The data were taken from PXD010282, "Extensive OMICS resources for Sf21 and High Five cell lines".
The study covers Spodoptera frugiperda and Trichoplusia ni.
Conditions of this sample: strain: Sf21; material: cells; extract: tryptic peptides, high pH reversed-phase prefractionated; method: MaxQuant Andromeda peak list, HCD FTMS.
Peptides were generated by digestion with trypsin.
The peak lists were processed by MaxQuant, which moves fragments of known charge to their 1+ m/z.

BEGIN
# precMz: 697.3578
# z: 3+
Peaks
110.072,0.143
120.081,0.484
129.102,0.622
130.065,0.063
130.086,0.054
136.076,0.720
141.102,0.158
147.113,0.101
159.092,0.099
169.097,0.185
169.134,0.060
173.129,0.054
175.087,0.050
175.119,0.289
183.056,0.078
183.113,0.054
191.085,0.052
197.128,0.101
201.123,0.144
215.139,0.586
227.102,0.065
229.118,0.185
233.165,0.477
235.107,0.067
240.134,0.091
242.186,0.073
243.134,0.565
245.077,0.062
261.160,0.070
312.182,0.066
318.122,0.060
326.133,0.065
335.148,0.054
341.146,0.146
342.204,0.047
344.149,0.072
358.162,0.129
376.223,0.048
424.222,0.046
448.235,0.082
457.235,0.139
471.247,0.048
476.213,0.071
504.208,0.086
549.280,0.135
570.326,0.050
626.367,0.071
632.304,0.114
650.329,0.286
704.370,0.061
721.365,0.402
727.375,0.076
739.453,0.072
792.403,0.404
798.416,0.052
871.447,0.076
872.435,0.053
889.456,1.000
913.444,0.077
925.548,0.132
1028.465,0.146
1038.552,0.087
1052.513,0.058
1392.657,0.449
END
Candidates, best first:
1. LEVDLKPENYPAATTIC[Carbamidomethyl]R	0.99
Formula: C91H148N24O30S
Calculated monoisotopic mass: 2089.0514 Da
Precursor mass error: +0.1 ppm
Explained intensity: 62%
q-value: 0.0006
From protein: Fumarylacetoacetase (SFRICE_013894, A0A2H1VNU5)
Species: Spodoptera frugiperda
Neutral mass: 2089.052 Da
Order not shown by the fragments: L1-E2, L5-K6, P7-N9
Annotated peaks:
136.076	immonium Y
141.102	internal PA-CO
169.097	internal PA
175.119	y1
201.123	internal EV-CO
215.139	a2
227.102	internal PE
229.118	internal EV
240.134	internal PAA
242.186	internal LK
243.134	b2
318.122	y2-NH3
335.148	y2
341.146	internal PEN
342.204	b3
448.235	y3
457.235	b4
504.208	internal PENY
549.280	y4
650.329	y5
721.365	y6
792.403	y7
871.447	y8-H2O
872.435	y8-NH3
889.456	y8
1038.552	b9
1052.513	y9
1392.657	y12